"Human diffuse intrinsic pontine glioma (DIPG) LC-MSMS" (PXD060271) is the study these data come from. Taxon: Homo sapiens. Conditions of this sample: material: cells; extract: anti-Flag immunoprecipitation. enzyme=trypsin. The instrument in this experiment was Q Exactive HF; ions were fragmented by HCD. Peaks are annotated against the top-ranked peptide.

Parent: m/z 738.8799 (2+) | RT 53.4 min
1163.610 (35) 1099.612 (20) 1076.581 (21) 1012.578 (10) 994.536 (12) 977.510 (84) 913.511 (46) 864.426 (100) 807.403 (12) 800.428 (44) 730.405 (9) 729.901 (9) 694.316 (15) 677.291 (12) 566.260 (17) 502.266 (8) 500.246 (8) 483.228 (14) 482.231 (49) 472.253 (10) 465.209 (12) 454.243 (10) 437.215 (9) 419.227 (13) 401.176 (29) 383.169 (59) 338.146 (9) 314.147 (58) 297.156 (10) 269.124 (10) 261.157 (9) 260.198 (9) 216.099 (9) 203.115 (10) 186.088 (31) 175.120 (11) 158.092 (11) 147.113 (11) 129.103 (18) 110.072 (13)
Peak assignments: 147.113: y1 +K; 261.157: y2 +N; 419.227: y4 +GT; 566.260: y5 +M[Oxidation]; 694.316: y6 +Q; 807.403: y7 +L; 864.426: y8 +G; 977.510: y9 +I; 1076.581: y10 +V; 1163.610: y11 +S; 186.088: b2 +[Carbamidomethyl]-AG; 314.147: b3 +Q; 401.176: b4 +S; 500.246: b5 +V; 129.103: y1-H2O; 502.266: y5-CH4SO; 677.291: y6-NH3; 800.428: y8-CH4SO; 913.511: y9-CH4SO; 1012.578: y10-CH4SO; 1099.612: y11-CH4SO; 383.169: b4-H2O; 482.231: b5-H2O; 994.536: b10-CH4SO; 158.092: a2; 472.253: a5; 216.099: int. QS
Sequence: [Carbamidomethyl]-AGQSVIGLQM[Oxidation]GTNK (fair)
Measured neutral mass: 1475.745 Da